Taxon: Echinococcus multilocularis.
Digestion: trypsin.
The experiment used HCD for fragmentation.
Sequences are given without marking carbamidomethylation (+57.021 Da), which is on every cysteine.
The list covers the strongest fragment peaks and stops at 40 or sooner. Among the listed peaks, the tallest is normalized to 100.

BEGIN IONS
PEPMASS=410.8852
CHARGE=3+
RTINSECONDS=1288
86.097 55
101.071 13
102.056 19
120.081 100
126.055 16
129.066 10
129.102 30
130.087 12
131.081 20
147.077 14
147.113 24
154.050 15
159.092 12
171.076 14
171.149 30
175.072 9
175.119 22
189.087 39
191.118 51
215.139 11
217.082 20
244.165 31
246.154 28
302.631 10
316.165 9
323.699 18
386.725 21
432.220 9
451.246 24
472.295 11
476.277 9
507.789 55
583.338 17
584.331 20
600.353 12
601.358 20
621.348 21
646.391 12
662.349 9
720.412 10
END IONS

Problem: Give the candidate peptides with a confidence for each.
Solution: SELEALRGEAR, high

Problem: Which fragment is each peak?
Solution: 175.12 y1+ | 246.15 y2+ | 432.22 y4+ | 386.73 y7++ | 451.25 y8++ | 507.79 y9++ | 217.08 b2+ | 189.09 a2+ | 86.10 imm. L/I | 102.06 imm. E

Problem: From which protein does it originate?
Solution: histidine--tRNA ligase (EmuJ_001008100, A0A068YCT0), residues 541 to 551.

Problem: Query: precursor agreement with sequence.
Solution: Error in ppm: -2.1 (calculated m/z 410.8861).

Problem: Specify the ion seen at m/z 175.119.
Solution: The signal at m/z 175.119 is annotated y1+: the last residue (R), charge 1+.

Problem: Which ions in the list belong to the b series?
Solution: b2.